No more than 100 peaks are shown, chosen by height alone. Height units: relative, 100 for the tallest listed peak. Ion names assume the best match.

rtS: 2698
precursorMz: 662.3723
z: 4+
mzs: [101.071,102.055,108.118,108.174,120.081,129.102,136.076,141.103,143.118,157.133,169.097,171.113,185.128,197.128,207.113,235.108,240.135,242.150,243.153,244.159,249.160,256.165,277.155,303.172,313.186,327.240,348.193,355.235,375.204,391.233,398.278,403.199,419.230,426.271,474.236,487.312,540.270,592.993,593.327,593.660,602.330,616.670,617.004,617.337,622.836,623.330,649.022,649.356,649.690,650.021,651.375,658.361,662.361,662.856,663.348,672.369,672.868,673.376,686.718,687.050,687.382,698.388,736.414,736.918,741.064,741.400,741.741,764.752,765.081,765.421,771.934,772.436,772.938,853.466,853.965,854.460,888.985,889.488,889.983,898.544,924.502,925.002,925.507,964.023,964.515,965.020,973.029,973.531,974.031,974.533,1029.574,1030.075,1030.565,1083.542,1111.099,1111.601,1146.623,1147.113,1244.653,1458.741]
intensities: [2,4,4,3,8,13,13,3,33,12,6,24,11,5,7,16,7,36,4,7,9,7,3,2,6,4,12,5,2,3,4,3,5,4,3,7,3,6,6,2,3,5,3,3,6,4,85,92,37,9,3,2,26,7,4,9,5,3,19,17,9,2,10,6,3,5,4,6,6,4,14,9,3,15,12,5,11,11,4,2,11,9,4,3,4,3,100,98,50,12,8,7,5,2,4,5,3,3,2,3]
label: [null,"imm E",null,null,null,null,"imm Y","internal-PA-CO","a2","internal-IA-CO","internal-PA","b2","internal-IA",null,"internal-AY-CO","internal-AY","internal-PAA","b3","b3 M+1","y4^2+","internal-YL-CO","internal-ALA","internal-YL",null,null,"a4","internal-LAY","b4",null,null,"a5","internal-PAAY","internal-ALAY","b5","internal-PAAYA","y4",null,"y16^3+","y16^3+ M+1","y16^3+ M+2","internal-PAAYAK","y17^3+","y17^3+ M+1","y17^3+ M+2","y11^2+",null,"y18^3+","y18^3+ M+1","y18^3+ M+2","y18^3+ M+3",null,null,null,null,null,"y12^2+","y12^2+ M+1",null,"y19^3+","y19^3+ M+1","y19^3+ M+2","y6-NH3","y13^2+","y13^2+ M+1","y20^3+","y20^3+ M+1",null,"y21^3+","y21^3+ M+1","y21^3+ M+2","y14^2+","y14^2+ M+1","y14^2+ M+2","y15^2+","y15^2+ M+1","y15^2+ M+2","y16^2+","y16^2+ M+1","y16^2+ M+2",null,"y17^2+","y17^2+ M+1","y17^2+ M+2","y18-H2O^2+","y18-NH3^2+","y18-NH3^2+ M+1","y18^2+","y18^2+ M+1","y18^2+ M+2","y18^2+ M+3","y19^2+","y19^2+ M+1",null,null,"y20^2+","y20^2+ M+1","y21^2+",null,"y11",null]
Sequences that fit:
#1 GIALAYLPAAYAKVGTELEIDVRGR (0.99)
Molecular formula: C120H196N32O35; Precursor error: +2.3 ppm; Bond coverage: 14 of 24; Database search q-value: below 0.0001; Source protein: Aminomethyltransferase (gcvT, B2UNH2); Residues the ladder does not order: G1-I2, G15-D21, V22-R25

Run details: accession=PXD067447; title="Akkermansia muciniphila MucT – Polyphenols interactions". Source organism: Akkermansia muciniphila ATCC BAA-835. Proteins were subjected to digestion with trypsin. The fragmentation method was HCD, and the measurements were made on Orbitrap Exploris 480.